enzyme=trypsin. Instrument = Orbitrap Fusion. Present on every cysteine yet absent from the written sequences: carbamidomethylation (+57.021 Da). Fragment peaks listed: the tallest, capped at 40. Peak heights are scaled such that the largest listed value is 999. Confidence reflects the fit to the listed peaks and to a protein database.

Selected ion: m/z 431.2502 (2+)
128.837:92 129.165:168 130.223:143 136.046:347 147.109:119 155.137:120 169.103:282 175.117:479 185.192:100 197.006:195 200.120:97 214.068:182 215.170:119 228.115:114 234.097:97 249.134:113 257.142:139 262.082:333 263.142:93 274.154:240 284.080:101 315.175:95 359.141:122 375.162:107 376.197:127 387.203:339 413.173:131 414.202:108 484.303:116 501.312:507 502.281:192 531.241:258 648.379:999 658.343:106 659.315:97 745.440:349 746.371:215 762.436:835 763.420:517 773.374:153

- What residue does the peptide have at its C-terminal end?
  Arginine [R].

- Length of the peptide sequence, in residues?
  7 amino acid residues.

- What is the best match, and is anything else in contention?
    VNFNIVR (prob. 0.99)

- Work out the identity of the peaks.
  175.117 is y1; 501.312 is y4; 648.379 is y5; 762.436 is y6; 484.303 is y4-NH3

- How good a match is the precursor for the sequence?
  The theoretical m/z is 431.2507, which gives an error of -1.1 ppm.

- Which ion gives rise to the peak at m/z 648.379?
  Ion: y5. m/z: 648.379. Corresponds to the last 5 residues (FNIVR), charge 1+.

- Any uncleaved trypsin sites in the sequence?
  There are none.

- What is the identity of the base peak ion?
  The signal at m/z 648.379 corresponds to y5, namely the last 5 residues (FNIVR), charge 1+.